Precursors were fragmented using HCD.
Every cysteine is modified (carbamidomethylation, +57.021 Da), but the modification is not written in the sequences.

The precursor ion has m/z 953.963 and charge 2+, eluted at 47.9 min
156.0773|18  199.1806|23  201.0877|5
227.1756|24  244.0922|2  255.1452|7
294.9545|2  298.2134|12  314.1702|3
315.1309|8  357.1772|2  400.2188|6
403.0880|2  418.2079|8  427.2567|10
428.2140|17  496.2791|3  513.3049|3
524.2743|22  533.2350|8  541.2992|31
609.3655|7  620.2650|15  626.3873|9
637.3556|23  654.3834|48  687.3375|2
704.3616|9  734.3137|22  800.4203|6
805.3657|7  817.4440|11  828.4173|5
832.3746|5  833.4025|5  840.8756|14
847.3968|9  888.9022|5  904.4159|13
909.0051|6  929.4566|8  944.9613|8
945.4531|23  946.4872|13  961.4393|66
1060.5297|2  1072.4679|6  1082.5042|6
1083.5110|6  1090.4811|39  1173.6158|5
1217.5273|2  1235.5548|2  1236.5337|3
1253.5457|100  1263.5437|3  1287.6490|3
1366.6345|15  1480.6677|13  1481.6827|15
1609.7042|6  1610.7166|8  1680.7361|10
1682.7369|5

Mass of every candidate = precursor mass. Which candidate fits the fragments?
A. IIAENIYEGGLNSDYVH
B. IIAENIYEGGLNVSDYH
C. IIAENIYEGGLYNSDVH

Candidate A. Matches among the b and y ions: 27 for A, 24 for B and 23 for C.

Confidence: near certain, 99%
Assignments:
156.0773: y1
255.1452: y2
418.2079: y3
533.2350: y4
620.2650: y5
734.3137: y6
847.3968: y7
904.4159: y8
961.4393: y9
1090.4811: y10
1253.5457: y11
1366.6345: y12
1480.6677: y13
1609.7042: y14
805.3657: y14²⁺
1680.7361: y15
840.8756: y15²⁺
227.1756: b2
298.2134: b3
427.2567: b4
541.2992: b5
654.3834: b6
817.4440: b7
946.4872: b8
1060.5297: b10
1173.6158: b11
1287.6490: b12
1072.4679: y10-H2O
1236.5337: y11-NH3
832.3746: y15-NH3²⁺
888.9022: y16-NH3²⁺
524.2743: b5-NH3
637.3556: b6-NH3
800.4203: b7-NH3
929.4566: b8-NH3
199.1806: a2
513.3049: a5
626.3873: a6
944.9613: p-H2O²⁺
945.4531: p-NH3²⁺
201.0877: int. AE
244.0922: int. EN
314.1702: int. IAE
315.1309: int. AEN
357.1772: int. ENI
428.2140: int. IAEN
1481.6827: y13 M+1
1610.7166: y14 M+1